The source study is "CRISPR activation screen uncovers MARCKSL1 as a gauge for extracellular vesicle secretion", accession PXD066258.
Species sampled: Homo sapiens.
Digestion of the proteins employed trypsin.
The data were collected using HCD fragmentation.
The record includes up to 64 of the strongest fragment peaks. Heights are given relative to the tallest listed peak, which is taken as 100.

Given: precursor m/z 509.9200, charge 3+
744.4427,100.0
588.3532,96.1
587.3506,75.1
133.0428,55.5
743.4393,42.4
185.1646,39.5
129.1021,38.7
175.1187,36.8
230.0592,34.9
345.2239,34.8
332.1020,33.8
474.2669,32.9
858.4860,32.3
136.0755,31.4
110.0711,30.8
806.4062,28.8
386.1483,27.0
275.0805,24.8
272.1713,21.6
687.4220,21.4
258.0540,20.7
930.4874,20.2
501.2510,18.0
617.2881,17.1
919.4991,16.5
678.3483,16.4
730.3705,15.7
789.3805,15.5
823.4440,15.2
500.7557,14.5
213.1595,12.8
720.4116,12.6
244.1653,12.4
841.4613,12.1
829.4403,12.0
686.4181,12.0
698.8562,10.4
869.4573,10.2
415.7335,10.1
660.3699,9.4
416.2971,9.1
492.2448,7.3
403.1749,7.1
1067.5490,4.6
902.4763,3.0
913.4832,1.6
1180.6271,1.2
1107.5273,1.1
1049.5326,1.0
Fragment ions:
175.1187  y1 +R
272.1713  y2 +P
617.2881  y5 +SEE
730.3705  y6 +L
829.4403  y7 +V
930.4874  y8 +T
1067.5490  y9 +H
1180.6271  y10 +I
698.8562  y12 2+ +SE
1049.5326  y9-H2O
110.0711  imm. H
Proposed peptides:
1. MSEIHTVLSEEPR | 90%
Mods: none; Molecular formula: C64H106N18O23S; Calculated mass: 1526.7399 Da; Precursor error: -1.1 ppm; Bonds covered: 9 of 12; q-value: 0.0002; Taxon: Homo sapiens; Measured neutral mass: 1526.738 Da; Residues the ladder does not order: S2-E3, S9-E11